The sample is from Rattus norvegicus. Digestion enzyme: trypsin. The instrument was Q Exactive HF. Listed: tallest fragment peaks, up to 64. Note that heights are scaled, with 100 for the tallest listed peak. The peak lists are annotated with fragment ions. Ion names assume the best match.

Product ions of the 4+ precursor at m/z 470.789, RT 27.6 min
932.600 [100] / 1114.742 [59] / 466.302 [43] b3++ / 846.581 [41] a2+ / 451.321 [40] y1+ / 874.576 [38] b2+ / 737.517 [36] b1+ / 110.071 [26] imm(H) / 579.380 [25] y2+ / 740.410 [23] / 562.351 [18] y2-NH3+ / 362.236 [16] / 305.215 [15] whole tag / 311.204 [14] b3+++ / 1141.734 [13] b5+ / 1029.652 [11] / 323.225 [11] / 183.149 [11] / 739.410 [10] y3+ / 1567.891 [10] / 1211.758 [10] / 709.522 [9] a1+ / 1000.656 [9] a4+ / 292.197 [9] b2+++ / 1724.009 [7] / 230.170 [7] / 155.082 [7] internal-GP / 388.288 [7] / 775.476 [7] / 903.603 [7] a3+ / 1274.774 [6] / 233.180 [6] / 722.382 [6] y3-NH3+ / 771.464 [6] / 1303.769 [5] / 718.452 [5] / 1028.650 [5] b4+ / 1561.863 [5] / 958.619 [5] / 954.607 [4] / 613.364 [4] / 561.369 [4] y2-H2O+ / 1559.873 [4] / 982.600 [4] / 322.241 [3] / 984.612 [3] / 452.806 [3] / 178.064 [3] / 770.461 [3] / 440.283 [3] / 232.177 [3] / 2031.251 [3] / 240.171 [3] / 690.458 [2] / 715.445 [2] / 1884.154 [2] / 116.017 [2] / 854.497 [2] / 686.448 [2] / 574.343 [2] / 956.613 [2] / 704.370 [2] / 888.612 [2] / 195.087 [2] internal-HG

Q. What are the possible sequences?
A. (tmtpro)-K(tmtpro)HGPIC(cam)QK(tmtpro) (prob. 99%)

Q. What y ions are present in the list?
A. y1, y2 and y3.